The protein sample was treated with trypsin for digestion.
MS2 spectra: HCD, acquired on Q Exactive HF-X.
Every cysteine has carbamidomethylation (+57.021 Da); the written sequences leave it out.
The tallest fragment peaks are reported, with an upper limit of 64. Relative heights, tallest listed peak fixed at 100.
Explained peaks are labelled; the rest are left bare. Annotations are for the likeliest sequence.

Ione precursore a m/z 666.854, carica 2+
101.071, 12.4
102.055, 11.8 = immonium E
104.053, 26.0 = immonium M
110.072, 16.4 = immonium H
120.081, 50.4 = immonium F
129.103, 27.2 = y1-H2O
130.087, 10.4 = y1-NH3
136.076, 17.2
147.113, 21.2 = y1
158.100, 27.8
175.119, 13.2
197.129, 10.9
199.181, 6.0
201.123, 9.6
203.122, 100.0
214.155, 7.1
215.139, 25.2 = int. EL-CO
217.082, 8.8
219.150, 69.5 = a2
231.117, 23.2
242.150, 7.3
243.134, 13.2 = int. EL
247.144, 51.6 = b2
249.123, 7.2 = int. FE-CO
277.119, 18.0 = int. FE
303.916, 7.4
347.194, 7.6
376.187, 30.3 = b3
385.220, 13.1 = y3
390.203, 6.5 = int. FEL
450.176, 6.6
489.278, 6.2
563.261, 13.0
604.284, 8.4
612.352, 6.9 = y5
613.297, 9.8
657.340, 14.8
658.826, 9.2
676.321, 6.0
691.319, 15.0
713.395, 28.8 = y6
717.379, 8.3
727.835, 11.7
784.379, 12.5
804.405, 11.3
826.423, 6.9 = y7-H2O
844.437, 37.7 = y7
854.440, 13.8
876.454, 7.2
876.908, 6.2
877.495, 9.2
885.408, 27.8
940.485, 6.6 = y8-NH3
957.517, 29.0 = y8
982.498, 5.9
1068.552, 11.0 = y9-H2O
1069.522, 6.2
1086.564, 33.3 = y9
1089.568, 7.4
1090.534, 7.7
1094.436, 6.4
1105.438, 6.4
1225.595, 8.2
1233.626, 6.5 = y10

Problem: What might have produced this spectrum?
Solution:
#1 VFELMTNLHTK - 99%

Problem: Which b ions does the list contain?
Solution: b2 and b3.

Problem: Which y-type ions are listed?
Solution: y1, y3, y5, y6, y7, y8, y9 and y10.

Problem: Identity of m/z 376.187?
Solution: The ion b3 accounts for m/z 376.187: the first 3 residues (VFE), charge 1+.